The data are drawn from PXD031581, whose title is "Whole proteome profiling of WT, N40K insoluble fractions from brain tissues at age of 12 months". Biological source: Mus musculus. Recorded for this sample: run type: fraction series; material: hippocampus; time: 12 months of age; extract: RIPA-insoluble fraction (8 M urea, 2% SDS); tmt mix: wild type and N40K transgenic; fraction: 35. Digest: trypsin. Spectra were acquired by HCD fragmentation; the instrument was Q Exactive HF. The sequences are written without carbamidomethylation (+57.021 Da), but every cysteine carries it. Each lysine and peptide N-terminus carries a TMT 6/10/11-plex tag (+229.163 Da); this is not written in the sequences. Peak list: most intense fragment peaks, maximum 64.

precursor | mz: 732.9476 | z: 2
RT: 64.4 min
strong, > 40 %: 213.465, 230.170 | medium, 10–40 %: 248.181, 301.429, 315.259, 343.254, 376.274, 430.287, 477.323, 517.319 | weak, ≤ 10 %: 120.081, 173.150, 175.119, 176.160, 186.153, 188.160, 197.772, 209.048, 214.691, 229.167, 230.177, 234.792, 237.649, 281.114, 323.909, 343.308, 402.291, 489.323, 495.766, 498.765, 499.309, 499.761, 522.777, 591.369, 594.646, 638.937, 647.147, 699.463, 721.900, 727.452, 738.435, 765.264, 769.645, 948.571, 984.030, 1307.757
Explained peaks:
120.081,immonium F
230.170,intact tag
315.259,a1
343.254,b1
376.274,y1
402.291,a2
430.287,b2
477.323,y2
489.323,a3
499.309,b3-H2O
517.319,b3
591.369,y3
699.463,a5
727.452,b5
738.435,y4
948.571,y6
Putative peptide: ISSPLFNTK
Confidence: 0.99
Other candidates: none close
Chemical formula: C62[13C]8H115N13[15N]2O18
Calculated monoisotopic mass: 1463.8754 Da
Mass error: +3.6 ppm
Intensity explained: 61%
Bond coverage: 7 of 8
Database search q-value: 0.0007
Protein: UDP-N-acetylglucosamine--peptide N-acetylglucosaminyltransferase 110 kDa subunit (Ogt, Q8CGY8)
Position in protein: 1002-1010
Neutral mass: 1463.881 Da